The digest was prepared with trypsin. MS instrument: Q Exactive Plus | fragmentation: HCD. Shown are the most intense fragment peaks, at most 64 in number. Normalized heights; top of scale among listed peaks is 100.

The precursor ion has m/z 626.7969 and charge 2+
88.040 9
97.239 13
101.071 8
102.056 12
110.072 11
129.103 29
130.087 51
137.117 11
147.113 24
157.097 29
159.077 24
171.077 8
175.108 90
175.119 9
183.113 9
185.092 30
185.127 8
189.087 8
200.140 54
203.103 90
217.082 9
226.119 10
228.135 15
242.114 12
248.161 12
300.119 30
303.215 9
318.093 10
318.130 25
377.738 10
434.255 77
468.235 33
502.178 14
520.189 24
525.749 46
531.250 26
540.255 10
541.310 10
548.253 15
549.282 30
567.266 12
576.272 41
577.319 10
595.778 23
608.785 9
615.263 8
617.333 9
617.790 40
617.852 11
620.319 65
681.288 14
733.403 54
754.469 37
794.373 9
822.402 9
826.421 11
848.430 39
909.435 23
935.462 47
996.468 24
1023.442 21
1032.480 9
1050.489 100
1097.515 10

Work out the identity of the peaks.
147.11 = y1 | 303.22 = y2 | 434.26 = y3 | 549.28 = y4 | 620.32 = y5 | 733.40 = y6 | 848.43 = y7 | 935.46 = y8 | 468.24 = y8²⁺ | 1050.49 = y9 | 525.75 = y9²⁺ | 576.27 = y10²⁺ | 203.10 = b2 | 318.13 = b3 | 520.19 = b5 | 129.10 = y1-H2O | 130.09 = y1-NH3 | 1032.48 = y9-H2O | 567.27 = y10-H2O²⁺ | 185.09 = b2-H2O | 300.12 = b3-H2O | 502.18 = b5-H2O | 615.26 = b6-H2O | 175.11 = a2 | 617.79 = prec-H2O²⁺ | 185.13 = internal LA | 189.09 = internal TD-CO | 217.08 = internal TD | 318.09 = internal DSD | 88.04 = immonium D

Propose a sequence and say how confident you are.
TTDSDLADMRK, probability 0.99

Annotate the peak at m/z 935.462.
That peak, m/z 935.462, is y8: the last 8 residues (SDLADMRK), charge 1+.

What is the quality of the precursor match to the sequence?
Calculation gives m/z 626.7955, hence an error of +2.2 ppm.